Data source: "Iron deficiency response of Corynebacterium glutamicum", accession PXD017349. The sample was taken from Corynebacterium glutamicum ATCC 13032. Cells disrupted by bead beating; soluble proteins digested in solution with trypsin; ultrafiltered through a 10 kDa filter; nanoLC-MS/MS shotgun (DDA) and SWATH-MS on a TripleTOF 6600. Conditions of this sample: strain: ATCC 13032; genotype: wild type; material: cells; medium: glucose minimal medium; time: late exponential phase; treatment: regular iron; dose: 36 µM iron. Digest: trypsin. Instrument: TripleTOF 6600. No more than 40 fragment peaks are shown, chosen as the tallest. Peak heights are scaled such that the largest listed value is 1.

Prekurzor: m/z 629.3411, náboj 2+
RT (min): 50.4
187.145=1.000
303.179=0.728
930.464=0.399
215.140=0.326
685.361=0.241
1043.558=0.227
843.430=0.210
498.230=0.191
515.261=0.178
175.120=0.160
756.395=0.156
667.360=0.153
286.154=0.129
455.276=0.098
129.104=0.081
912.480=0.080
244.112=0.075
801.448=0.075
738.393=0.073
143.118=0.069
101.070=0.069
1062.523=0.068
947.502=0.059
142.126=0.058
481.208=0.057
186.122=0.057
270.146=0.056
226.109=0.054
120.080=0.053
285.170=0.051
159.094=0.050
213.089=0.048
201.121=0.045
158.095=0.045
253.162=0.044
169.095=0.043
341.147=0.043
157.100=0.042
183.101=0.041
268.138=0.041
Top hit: TLLSSAGLPDQR
Est. probability: 99%
Error: -3.8 ppm
Share of listed intensity explained: 78%
Bond coverage: 8 of 11
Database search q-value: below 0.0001
Protein's organism: Corynebacterium glutamicum
Neutral mass: 1256.668 Da
Stretches of unproven order: T1-L2, G7-L8, P9-D10
Assignments:
| m/z | ion |
|---|---|
| 175.120 | y(1) |
| 303.179 | y(2) |
| 515.261 | y(4) |
| 685.361 | y(6) |
| 756.395 | y(7) |
| 843.430 | y(8) |
| 930.464 | y(9) |
| 1043.558 | y(10) |
| 215.140 | b(2) |
| 158.095 | y(1)-NH3 |
| 285.170 | y(2)-H2O |
| 286.154 | y(2)-NH3 |
| 498.230 | y(4)-NH3 |
| 667.360 | y(6)-H2O |
| 738.393 | y(7)-H2O |
| 187.145 | a(2) |
| 213.089 | internal-PD |
| 341.147 | internal-PDQ |
| 101.070 | Q immonium |